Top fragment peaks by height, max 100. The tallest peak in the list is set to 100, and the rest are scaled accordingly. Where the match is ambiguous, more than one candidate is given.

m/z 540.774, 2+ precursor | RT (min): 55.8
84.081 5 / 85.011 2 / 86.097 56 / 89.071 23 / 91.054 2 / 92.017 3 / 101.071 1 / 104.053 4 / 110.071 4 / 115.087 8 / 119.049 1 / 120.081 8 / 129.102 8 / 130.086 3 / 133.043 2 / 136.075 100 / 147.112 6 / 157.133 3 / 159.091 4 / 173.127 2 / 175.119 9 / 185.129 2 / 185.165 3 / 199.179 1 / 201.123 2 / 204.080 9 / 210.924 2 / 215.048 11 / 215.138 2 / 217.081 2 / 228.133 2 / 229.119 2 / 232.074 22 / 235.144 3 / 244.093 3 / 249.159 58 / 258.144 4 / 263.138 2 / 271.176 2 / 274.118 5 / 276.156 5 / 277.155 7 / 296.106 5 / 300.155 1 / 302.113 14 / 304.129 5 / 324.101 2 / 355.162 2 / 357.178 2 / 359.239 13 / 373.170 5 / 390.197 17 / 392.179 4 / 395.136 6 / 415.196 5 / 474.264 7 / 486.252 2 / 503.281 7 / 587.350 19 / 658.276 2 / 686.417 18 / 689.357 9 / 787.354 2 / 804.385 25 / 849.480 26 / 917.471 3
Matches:
1) YIDWINEK: 99%
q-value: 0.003 | Observed mass: 1079.533 Da | Cleavage: one end was not made by the enzyme | Order not shown by the fragments: none
Annotation: immonium K-NH3 at 84.081, immonium L/I at 86.097, y1-H2O at 129.102, y1-NH3 at 130.086, immonium Y at 136.075, y1 at 147.112, immonium W at 159.091, int(ID-CO) at 201.123, int(IN) at 228.133, int(ID) at 229.119, int(NE) at 244.093, a2 at 249.159, y2-H2O at 258.144, int(DW-CO) at 274.118, y2 at 276.156, b2 at 277.155, int(DW) at 302.113, int(INE) at 357.178, y3-NH3 at 373.170, y3 at 390.197, b3 at 392.179, int(IDW) at 415.196, y4-NH3 at 486.252, y4 at 503.281, y5 at 689.357, y6-NH3 at 787.354, y6 at 804.385, y7 at 917.471

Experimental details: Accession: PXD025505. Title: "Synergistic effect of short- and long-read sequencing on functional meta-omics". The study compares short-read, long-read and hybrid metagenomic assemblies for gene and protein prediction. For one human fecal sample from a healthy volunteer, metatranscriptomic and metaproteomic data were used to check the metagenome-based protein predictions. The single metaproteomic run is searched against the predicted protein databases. Conditions of this sample: organism: human gut metagenome; material: feces; clinical group: healthy; extract: protein fraction from sequential DNA/RNA/protein extraction, in-gel tryptic digest. Protein cleavage by trypsin. The mass spectrometer was Q Exactive HF.